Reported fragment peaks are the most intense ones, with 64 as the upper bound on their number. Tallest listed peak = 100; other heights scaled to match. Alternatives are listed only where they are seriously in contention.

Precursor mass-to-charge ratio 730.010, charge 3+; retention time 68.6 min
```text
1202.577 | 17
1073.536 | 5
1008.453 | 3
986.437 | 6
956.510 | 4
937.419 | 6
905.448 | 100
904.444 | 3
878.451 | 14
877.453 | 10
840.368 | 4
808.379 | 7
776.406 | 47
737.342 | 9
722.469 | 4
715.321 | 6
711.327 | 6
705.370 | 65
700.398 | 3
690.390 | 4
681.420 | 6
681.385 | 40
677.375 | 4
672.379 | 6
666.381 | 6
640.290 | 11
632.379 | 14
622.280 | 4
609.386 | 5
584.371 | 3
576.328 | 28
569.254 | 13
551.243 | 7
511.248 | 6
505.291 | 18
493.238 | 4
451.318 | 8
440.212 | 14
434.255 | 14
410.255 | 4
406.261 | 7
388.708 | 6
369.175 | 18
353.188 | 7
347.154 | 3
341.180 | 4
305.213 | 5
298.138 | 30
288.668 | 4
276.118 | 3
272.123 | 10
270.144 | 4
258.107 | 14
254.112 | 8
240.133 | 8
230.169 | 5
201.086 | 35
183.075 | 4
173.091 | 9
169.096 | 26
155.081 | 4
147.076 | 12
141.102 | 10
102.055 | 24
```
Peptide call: (tmtpro)-EAAEAEPAEPSSPAAEAEGA
ID confidence: almost certain, 99%
PTMs: a TMTpro tag on the N-terminus
Monoisotopic mass: 2187.0140 Da
Share of listed intensity explained: 72%
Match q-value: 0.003
Measured neutral mass: 2187.008 Da
Assigned peaks: imm(E) = 102.06; internal PA-CO = 141.10; y2 = 147.08; internal PA = 169.10; internal AE-CO = 173.09; internal AE-H2O = 183.08; internal AE = 201.09; internal PAA = 240.13; internal AAE-H2O = 254.11; y3-H2O = 258.11; internal AAE = 272.12; y3 = 276.12; internal AEP = 298.14; tag ion = 305.21; y4 = 347.15; internal AEPA = 369.18; a1 = 406.26; b1 = 434.26; internal PSSPA = 440.21; b2 = 505.29; internal PSSPAA = 511.25; internal PAEPSS = 569.25; b3 = 576.33; a4 = 677.38; b4 = 705.37; y8 = 715.32; b5 = 776.41; a6 = 877.45; b6 = 905.45; y11 = 986.44; b8 = 1073.54; b9 = 1202.58

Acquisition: Conditions of this sample: fraction: 1. Digested with trypsin. Frag. method: HCD.